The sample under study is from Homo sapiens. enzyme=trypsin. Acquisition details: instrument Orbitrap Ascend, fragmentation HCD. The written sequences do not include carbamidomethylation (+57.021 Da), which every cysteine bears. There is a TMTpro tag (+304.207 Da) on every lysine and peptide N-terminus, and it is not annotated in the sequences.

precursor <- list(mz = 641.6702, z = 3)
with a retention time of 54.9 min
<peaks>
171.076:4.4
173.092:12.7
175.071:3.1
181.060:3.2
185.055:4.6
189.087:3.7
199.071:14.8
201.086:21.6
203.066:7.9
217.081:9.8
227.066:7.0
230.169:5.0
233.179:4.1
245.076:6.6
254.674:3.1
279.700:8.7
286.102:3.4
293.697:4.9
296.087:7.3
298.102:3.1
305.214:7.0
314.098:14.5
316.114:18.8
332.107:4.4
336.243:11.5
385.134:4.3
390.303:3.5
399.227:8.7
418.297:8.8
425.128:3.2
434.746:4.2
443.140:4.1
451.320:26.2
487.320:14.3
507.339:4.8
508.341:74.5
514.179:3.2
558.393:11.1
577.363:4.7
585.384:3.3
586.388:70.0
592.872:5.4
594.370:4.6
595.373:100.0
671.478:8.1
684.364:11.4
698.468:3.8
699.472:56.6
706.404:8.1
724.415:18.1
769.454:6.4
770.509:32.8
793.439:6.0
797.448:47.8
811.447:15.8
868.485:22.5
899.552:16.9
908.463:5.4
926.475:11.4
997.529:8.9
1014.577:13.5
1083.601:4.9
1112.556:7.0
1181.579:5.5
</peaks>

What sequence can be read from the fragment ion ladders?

The uncharged mass of the precursor at m/z 641.6702 (3+) is 1921.989 Da.

Series: y; read from: C-terminus; start: water plus a proton (19.018):
y1 451.320: +432.302 = K(+304.21)
y2 508.341: +57.021 = G
y3 595.373: +87.032 = S
y4 724.415: +129.042 = E
y5 811.447: +87.032 = S
y6 926.475: +115.028 = D
Going from the last y ion to the whole peptide (MH+): 996.52 = an open gap

b fragments, read from the N-terminus, starting with one proton (1.007):
b1 418.297: +417.290 = L/I with the terminal +304.21
b 684.364: +266.067 = an open gap
b 797.448: +113.084 = L/I
b 868.485: +71.037 = A
b 997.529: +129.044 = E
b 1112.556: +115.027 = D

Partial sequence: L<gap 266.067>LAEDSESGK. Mass does not tell L from I, so L stands for either.

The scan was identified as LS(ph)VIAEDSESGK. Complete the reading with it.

S(ph)V weighs 266.067, for the gap of 266.067.
Total: 1921.989 Da calculated, 1921.989 Da from the precursor.

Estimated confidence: confident, 99%
Annotation: 173.092 int AE-28, 175.071 int DS-28, 185.055 int DS-18, 189.087 int SE-28, 199.071 int SE-18, 201.086 int AE, 203.066 int DS, 217.081 int SE, 227.066 int ED-18, 245.076 int ED, 254.674 y2^2, 298.102 int AED-18, 305.214 intact tag, 314.098 int EDS-18, 316.114 int AED, 332.107 int EDS, 390.303 a1, 418.297 b1, 451.320 y1, 487.320 b2-98, 508.341 y2, 577.363 y3-18, 586.388 b3-98, 595.373 y3, 684.364 b3, 699.472 b4-98, 706.404 y4-18, 724.415 y4, 769.454 a4, 770.509 b5-98, 793.439 y5-18, 797.448 b4, 811.447 y5, 868.485 b5, 899.552 b6-98, 908.463 y6-18, 926.475 y6, 997.529 b6, 1014.577 b7-98, 1112.556 b7, 1181.579 b8-18